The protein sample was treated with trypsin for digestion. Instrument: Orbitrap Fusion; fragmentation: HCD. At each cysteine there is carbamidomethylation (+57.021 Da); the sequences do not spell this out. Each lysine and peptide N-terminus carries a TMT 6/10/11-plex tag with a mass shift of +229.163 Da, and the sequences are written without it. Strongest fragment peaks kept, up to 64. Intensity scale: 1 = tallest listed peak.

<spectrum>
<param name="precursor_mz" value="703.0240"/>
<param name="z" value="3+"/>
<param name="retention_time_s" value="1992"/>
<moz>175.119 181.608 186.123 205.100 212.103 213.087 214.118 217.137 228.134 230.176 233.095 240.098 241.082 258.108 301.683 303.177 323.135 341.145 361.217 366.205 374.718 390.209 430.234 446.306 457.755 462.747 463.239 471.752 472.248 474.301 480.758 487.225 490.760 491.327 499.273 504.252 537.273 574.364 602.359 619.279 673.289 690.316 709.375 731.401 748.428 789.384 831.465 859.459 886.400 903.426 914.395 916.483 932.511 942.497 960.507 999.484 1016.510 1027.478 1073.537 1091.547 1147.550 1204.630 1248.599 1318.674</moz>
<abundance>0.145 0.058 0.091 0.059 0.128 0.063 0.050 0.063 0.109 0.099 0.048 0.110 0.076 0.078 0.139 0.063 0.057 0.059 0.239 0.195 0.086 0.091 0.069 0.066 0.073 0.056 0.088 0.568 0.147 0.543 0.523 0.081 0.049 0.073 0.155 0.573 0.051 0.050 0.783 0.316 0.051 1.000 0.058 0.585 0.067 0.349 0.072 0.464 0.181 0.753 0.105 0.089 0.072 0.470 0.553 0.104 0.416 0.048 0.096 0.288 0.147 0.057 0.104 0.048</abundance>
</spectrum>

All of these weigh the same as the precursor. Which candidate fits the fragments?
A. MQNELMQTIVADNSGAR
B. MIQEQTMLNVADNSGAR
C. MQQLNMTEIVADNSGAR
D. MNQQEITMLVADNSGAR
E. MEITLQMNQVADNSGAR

Final answer: B, MIQEQTMLNVADNSGAR. Matched fragment ions of the b and y series: 9 for A, 18 for B, 9 for C, 9 for D and 9 for E.

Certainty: 99%
Assignments: y1 at 175.12, internal NV-28 at 186.12, internal TM-28 at 205.10, internal NV at 214.12, internal LN at 228.13, internal TM at 233.10, internal QE-18 at 240.10, internal QE at 258.11, y3 at 303.18, y4 at 390.21, y5-17 at 487.23, y5 at 504.25, a3 at 574.36, b3 at 602.36, y6 at 619.28, y7-17 at 673.29, y7 at 690.32, b4 at 731.40, y8 at 789.38, b5 at 859.46, y9-17 at 886.40, y9 at 903.43, a6 at 932.51, b6-18 at 942.50, b6 at 960.51, y10-17 at 999.48, y10 at 1016.51, b7-18 at 1073.54, b7 at 1091.55, y11 at 1147.55, b8 at 1204.63, y12 at 1248.60, b9 at 1318.67